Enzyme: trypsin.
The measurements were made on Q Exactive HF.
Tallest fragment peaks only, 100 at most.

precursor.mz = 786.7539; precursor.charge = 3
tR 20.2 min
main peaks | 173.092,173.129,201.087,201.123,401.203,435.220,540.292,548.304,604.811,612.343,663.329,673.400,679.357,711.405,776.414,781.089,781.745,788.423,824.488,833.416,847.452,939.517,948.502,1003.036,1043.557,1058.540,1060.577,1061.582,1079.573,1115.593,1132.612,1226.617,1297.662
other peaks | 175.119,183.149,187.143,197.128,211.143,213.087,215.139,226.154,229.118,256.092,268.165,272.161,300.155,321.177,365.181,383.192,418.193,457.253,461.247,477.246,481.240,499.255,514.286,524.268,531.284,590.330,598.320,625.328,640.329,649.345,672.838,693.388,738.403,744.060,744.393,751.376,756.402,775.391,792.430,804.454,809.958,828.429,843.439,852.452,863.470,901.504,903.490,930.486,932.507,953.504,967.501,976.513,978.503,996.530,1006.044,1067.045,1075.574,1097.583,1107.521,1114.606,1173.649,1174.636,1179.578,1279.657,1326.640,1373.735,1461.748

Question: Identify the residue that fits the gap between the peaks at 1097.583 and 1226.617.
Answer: Observed 129.034, residue mass 129.043, matched to glutamate (E).

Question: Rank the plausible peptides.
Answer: LPSGGSIVIDGTEALTAIDINSSK
Conf.: very high

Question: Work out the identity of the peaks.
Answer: 321.177 = y3 +SSK | 435.220 = y4 +N | 548.304 = y5 +I | 663.329 = y6 +D | 776.414 = y7 +I | 847.452 = y8 +A | 948.502 = y9 +T | 1061.582 = y10 +L | 1132.612 = y11 +A | 211.143 = b2 +LP | 499.255 = b6 | 711.405 = b8 +IV | 824.488 = b9 +I | 939.517 = b10 +D | 996.530 = b11 +G | 1097.583 = b12 +T | 1226.617 = b13 +E | 1297.662 = b14 +A | 418.193 = y4-NH3 | 531.284 = y5-NH3 | 1114.606 = y11-H2O | 1115.593 = y11-NH3 | 481.240 = b6-H2O | 693.388 = b8-H2O | 1079.573 = b12-H2O | 1279.657 = b14-H2O | 183.149 = a2 | 173.092 = int(TA) | 173.129 = int(SI-CO) | 187.143 = int(LT-CO) | 197.128 = int(LT-H2O) | 201.087 = int(EA) | 201.123 = int(SI) | 215.139 = int(LT) | 229.118 = int(ID) | 300.155 = int(AID) | 401.203 = int(TAID)